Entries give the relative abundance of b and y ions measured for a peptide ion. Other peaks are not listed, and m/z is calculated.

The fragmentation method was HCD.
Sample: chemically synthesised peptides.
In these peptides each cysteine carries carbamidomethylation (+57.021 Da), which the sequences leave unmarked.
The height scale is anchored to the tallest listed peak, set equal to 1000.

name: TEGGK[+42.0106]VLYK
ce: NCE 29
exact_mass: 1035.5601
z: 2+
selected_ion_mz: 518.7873
# m/z, intensità, assegnazione
147.113, 70, y1
231.098, 340, b2
288.119, 30, b3
310.176, 100, y2
403.742, 20, y7²⁺
423.260, 100, y3
468.263, 20, y8²⁺
522.329, 60, y4
692.434, 20, y5
749.456, 70, y6
806.477, 1000, y7
935.520, 70, y8

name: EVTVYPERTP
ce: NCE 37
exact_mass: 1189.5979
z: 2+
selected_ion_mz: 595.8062
# m/z, intensità, assegnazione
116.071, 360, y1
229.118, 240, b2
300.161, 80, y5²⁺
330.166, 110, b3
373.219, 130, y3
381.693, 60, y6²⁺
502.262, 120, y4
599.315, 1000, y5
762.378, 710, y6
861.446, 180, y7
962.494, 260, y8

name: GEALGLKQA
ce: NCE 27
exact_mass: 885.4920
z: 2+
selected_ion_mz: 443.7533
# m/z, intensità, assegnazione
187.071, 990, b2
218.114, 140, y2
258.108, 980, b3
315.203, 60, y6²⁺
346.208, 280, y3
350.721, 30, y7²⁺
371.193, 90, b4
428.214, 40, b5
459.293, 130, y4
516.314, 1000, y5
541.298, 90, b6
629.398, 460, y6
669.393, 40, b7
700.435, 550, y7
797.452, 80, b8

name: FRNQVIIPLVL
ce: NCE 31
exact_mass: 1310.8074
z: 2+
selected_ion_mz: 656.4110
# m/z, intensità, assegnazione
132.102, 70, y1
231.170, 210, y2
379.719, 100, b6²⁺
436.261, 80, b7²⁺
441.307, 240, y4
484.787, 220, b8²⁺
541.329, 50, b9²⁺
645.347, 80, b5
758.431, 360, b6
871.515, 1000, b7
1081.652, 520, b9
1180.720, 70, b10

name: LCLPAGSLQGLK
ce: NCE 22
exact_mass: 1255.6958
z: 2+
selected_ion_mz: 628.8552
# m/z, intensità, assegnazione
147.113, 10, y1
274.122, 510, b2
317.218, 20, y3
387.206, 420, b3
435.756, 60, y9²⁺
492.298, 160, y10²⁺
555.296, 20, b5
572.313, 40, y11²⁺
702.414, 40, y7
773.452, 30, y8
870.504, 1000, y9
983.588, 260, y10

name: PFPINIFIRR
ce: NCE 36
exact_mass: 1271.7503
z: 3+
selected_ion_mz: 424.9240
# m/z, intensità, assegnazione
175.119, 770, y1
245.128, 190, b2
409.753, 230, y6²⁺
466.295, 120, y7²⁺
514.822, 1000, y8²⁺
588.356, 190, y9²⁺
591.373, 90, y4
818.500, 80, y6

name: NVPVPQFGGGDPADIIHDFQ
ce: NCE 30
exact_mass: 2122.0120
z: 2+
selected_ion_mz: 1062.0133
# m/z, intensità, assegnazione
147.076, 40, y1
214.119, 320, b2
294.145, 60, y2
311.171, 270, b3
409.172, 20, y3
410.240, 60, b4
546.231, 360, y4
744.841, 20, y14²⁺
772.399, 100, y6
782.420, 20, b7
808.871, 30, y15²⁺
857.397, 1000, y16²⁺
887.426, 50, y7
906.931, 20, y17²⁺
955.458, 130, y18²⁺
958.463, 10, y8
1055.516, 480, y9
1170.543, 30, y10
1227.564, 30, y11
1284.585, 50, y12
1341.607, 150, y13
1488.675, 150, y14
1616.734, 10, y15
1713.787, 150, y16
1909.908, 20, y18

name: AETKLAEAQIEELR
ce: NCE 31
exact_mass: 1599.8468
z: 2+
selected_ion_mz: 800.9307
# m/z, intensità, assegnazione
175.119, 120, y1
201.087, 40, b2
288.203, 190, y2
302.135, 30, b3
417.246, 90, y3
430.230, 80, b4
543.314, 190, b5
546.288, 100, y4
614.351, 130, b6
659.372, 110, y5
743.393, 120, b7
787.431, 210, y6
814.430, 60, b8
858.468, 480, y7
942.489, 70, b9
987.511, 570, y8
1055.573, 40, b10
1058.548, 1000, y9
1171.632, 400, y10
1184.616, 40, b11
1313.658, 40, b12